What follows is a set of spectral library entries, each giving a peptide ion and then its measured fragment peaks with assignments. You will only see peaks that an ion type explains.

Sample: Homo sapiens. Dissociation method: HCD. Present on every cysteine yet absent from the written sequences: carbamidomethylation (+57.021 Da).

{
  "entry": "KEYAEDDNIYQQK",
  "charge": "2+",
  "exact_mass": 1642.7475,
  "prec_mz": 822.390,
  "moz": [129.103, 130.087, 136.076, 147.113, 240.134, 241.118, 257.161, 258.145, 275.172, 292.129, 385.220, 386.204, 403.231, 421.211, 492.245, 549.267, 566.296, 736.321, 793.426, 813.877, 851.347, 908.447, 965.389, 1023.479, 1050.481, 1061.443, 1078.470, 1134.507, 1152.517, 1223.551, 1241.524, 1369.596, 1386.619, 1515.663],
  "y": [100, 11, 36, 17, 42, 10, 22, 48, 20, 14, 21, 26, 10, 13, 9, 8, 48, 11, 13, 16, 9, 18, 23, 20, 9, 7, 24, 7, 25, 25, 15, 13, 33, 13],
  "ion": ["y(1)-H2O", "y(1)-NH3", "immonium Y", "y(1)", "b(2)-H2O", "b(2)-NH3", "y(2)-H2O", "b(2)", "y(2)", "internal-YQ", "y(3)-H2O", "y(3)-NH3", "y(3)", "b(3)", "b(4)", "y(4)-NH3", "y(4)", "b(6)", "y(6)", "parent-NH3^2+", "b(7)", "y(7)", "b(8)", "y(8)", "a(9)", "b(9)-NH3", "b(9)", "y(9)-H2O", "y(9)", "y(10)", "b(10)", "b(11)", "y(11)", "y(12)"]
}
Probability: 0.90

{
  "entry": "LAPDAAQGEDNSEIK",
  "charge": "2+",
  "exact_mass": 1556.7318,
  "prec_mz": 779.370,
  "moz": [129.102, 130.086, 147.112, 157.133, 185.091, 185.128, 213.086, 260.196, 284.123, 355.160, 371.227, 440.248, 468.243, 476.268, 483.217, 511.286, 539.283, 590.313, 667.338, 678.307, 678.802, 687.311, 705.334, 722.831, 834.381, 873.392, 891.402, 1001.445, 1002.438, 1019.458, 1090.497, 1161.533, 1276.555, 1373.617],
  "y": [1, 1, 6, 6, 4, 4, 18, 7, 24, 16, 1, 3, 3, 1, 10, 1, 3, 6, 1, 9, 11, 100, 5, 7, 4, 1, 39, 4, 14, 13, 17, 14, 9, 7],
  "ion": ["y(1)-H2O", "y(1)-NH3", "y(1)", "a(2)", "internal-PD-CO", "b(2)", "internal-PD", "y(2)", "internal-APD", "internal-APDA", "y(3)-H2O", "a(5)", "b(5)", "y(4)", "internal-PDAAQ", "a(6)", "b(6)", "y(5)", "b(7)", "y(13)-H2O^2+", "y(13)-NH3^2+", "y(13)^2+", "y(6)", "y(14)^2+", "y(7)", "y(8)-H2O", "y(8)", "y(9)-H2O", "y(9)-NH3", "y(9)", "y(10)", "y(11)", "y(12)", "y(13)"]
}
Probability: 0.99

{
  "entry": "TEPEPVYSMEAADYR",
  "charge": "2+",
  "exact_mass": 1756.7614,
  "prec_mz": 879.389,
  "moz": [136.076, 169.134, 175.119, 197.128, 199.108, 203.103, 209.092, 227.103, 231.097, 310.140, 321.156, 324.155, 326.171, 328.151, 338.182, 360.192, 423.223, 439.180, 447.223, 453.209, 457.191, 524.246, 578.261, 586.287, 595.284, 642.292, 651.295, 707.304, 724.325, 755.340, 764.338, 855.367, 942.398, 1087.453, 1105.462, 1204.532, 1301.584, 1412.610, 1430.625, 1527.680],
  "y": [7, 31, 7, 28, 44, 25, 2, 77, 21, 2, 2, 9, 2, 3, 69, 12, 13, 2, 4, 5, 4, 5, 2, 5, 13, 2, 37, 4, 14, 2, 7, 17, 43, 2, 67, 12, 100, 2, 6, 20],
  "ion": ["immonium Y", "internal-PV-CO", "y(1)", "internal-PV", "internal-EP-CO", "a(2)", "internal-EP-H2O", "internal-EP", "b(2)", "b(3)-H2O", "y(2)-NH3", "internal-PEP", "internal-EPV", "b(3)", "y(2)", "internal-PVY", "internal-PEPV", "b(4)-H2O", "internal-PVYS", "y(3)", "b(4)", "y(4)", "y(5)-NH3", "internal-PEPVY", "y(5)", "y(11)-H2O^2+", "y(11)^2+", "y(6)-NH3", "y(6)", "y(13)-H2O^2+", "y(13)^2+", "y(7)", "y(8)", "y(9)-H2O", "y(9)", "y(10)", "y(11)", "y(12)-H2O", "y(12)", "y(13)"]
}
Probability: 0.99

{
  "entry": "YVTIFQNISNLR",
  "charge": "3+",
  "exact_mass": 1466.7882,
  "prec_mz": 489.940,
  "moz": [120.081, 136.075, 158.092, 175.119, 187.143, 215.139, 235.143, 263.138, 271.175, 276.134, 288.202, 346.175, 364.186, 402.243, 459.259, 602.358, 606.322, 699.371, 716.401, 827.428],
  "y": [74, 100, 9, 48, 24, 11, 89, 24, 15, 12, 13, 58, 25, 17, 26, 41, 15, 15, 57, 15],
  "ion": ["immonium F", "immonium Y", "y(1)-NH3", "y(1)", "internal-TI-CO", "internal-TI", "a(2)", "b(2)", "y(2)-NH3", "internal-FQ", "y(2)", "b(3)-H2O", "b(3)", "y(3)", "b(4)-H2O", "y(5)", "b(5)-H2O", "y(6)-NH3", "y(6)", "y(7)-NH3"]
}
Probability: 0.90

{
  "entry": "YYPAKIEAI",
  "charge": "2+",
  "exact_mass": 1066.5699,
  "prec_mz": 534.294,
  "moz": [132.102, 136.076, 141.102, 169.097, 200.139, 203.139, 243.132, 297.192, 299.139, 327.133, 362.225, 371.229, 410.275, 442.265, 539.319, 573.360, 610.357, 644.399, 723.442, 741.450],
  "y": [11, 100, 3, 3, 3, 4, 3, 16, 76, 7, 1, 36, 17, 2, 16, 6, 21, 7, 5, 48],
  "ion": ["y(1)", "immonium Y", "internal-PA-CO", "internal-PA", "internal-AK", "y(2)", "internal-IE", "internal-PAK", "a(2)", "b(2)", "y(7)-H2O^2+", "y(7)^2+", "internal-PAKI", "internal-AKIE", "internal-PAKIE", "y(5)", "internal-PAKIEA", "y(6)", "y(7)-H2O", "y(7)"]
}
Probability: 0.99